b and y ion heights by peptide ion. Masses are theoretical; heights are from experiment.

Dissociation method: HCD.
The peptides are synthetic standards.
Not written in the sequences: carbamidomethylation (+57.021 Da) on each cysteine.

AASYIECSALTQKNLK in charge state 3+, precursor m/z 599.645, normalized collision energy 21
143.081	260	b2
147.113	24	y1
230.114	93	b3
393.177	34	b4
501.801	16	y9^2+
506.261	24	b5
581.816	81	y10^2+
630.393	9	y5
646.337	328	y11^2+
702.879	560	y12^2+
731.441	14	y6
784.411	259	y13^2+
827.927	999	y14^2+
844.525	10	y7
863.446	73	y15^2+

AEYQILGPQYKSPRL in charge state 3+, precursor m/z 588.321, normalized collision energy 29
132.102	9	y1
201.087	315	b2
364.150	69	b3
382.227	7	y6^2+
385.256	54	y3
472.288	145	y4
492.209	95	b4
494.782	252	y8^2+
523.293	946	y9^2+
579.835	999	y10^2+
600.383	92	y5
605.293	58	b5
636.377	825	y11^2+
700.406	297	y12^2+
718.377	10	b6
763.446	103	y6
781.938	454	y13^2+
846.459	36	y14^2+
891.505	31	y7
988.557	74	y8
1045.579	186	y9
1158.663	94	y10
1271.747	31	y11

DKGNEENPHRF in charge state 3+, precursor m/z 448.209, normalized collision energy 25
166.086	15	y1
230.127	26	y3^2+
244.129	101	b2
272.622	7	b5^2+
278.653	776	y4^2+
301.151	21	b3
322.187	107	y2
335.675	99	y5^2+
337.143	27	b6^2+
394.164	34	b7^2+
400.196	72	y6^2+
415.194	36	b4
459.246	154	y3
464.717	42	y7^2+
511.220	12	b9^2+
521.739	62	y8^2+
544.236	119	b5
550.249	999	y9^2+
556.299	611	y4
589.271	18	b10^2+
614.297	17	y10^2+
670.342	152	y5
673.279	139	b6
787.322	84	b7
799.385	36	y6
928.427	12	y7

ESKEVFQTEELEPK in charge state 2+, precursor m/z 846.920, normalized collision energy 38
147.113	181	y1
217.082	9	b2
244.166	999	y2
345.177	95	b3
373.208	45	y3
474.219	278	b4
486.292	88	y4
573.288	89	b5
615.335	58	y5
720.356	43	b6
738.883	7	y12^2+
744.377	45	y6
782.399	9	y13^2+
845.425	106	y7
848.415	23	b7
949.463	8	b8
973.484	55	y8
1078.505	9	b9
1120.552	142	y9
1207.548	17	b10
1219.620	62	y10
1348.663	34	y11

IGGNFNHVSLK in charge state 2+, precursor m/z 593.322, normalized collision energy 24
147.113	137	y1
171.113	60	b2
228.134	31	b3
260.197	56	y2
342.177	63	b4
347.229	216	y3
420.212	4	b8^2+
422.737	12	y7^2+
446.297	79	y4
463.728	9	b9^2+
479.759	70	y8^2+
489.246	25	b5
508.270	400	y9^2+
520.270	4	b10^2+
536.780	999	y10^2+
583.356	83	y5
603.289	21	b6
697.399	126	y6
740.347	56	b7
839.416	116	b8
844.468	97	y7
926.448	58	b9
958.510	26	y8
1015.532	67	y9
1039.532	84	b10
1072.553	168	y10

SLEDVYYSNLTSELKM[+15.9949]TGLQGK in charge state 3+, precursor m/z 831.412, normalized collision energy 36
147.113	280	y1
201.123	999	b2
204.134	266	y2
330.166	199	b3
332.193	128	y3
445.193	388	b4
502.298	130	y5
544.261	74	b5
603.346	267	y6
750.381	84	y7
878.476	217	y8
893.456	80	y16^2+
991.560	86	y9
1207.635	179	y11
1308.683	210	y12
1421.767	76	y13

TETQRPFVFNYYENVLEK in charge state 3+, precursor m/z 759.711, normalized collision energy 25
147.113	268	y1
231.098	616	b2
276.155	109	y2
389.239	75	y3
430.717	212	b7^2+
480.251	430	b8^2+
529.264	116	y8^2+
553.785	279	b9^2+
586.285	145	y9^2+
602.351	130	y5
610.807	417	b10^2+
616.305	153	b5
659.819	142	y10^2+
692.338	404	b11^2+
709.354	114	y11^2+
731.393	710	y6
860.426	380	b7
894.457	999	y7
909.465	200	y14^2+
959.495	491	b8
1001.489	153	b16^2+
1024.018	886	y16^2+
1057.520	507	y8
1088.539	182	y17^2+
1106.563	223	b9
1171.563	251	y9
1220.606	199	b10
1318.631	167	y10

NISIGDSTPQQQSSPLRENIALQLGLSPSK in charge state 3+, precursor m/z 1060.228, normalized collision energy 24
228.134	447	b2
315.166	172	b3
331.198	114	y3
418.230	69	y4
600.299	90	b6
701.419	38	y7
788.378	131	b8
868.507	137	y16^2+
912.023	104	y17^2+
955.539	236	y18^2+
1019.568	112	y19^2+
1196.153	999	y22^2+
1246.677	171	y23^2+
1290.193	216	y24^2+
1347.707	147	y25^2+
1376.217	699	y26^2+
1432.759	197	y27^2+
1476.275	462	y28^2+

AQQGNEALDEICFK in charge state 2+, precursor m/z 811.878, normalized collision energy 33
147.113	147	y1
200.103	780	b2
294.181	284	y2
328.162	184	b3
385.183	36	b4
454.212	999	y3
567.296	381	y4
619.790	11	y10^2+
628.269	75	b6
696.339	381	y5
699.306	23	b7
712.330	51	y12^2+
776.359	24	y13^2+
811.365	836	y6
924.450	599	y7
927.417	13	b9
995.487	692	y8
1056.459	16	b10
1124.529	326	y9
1238.572	191	y10
1295.594	543	y11
1423.652	181	y12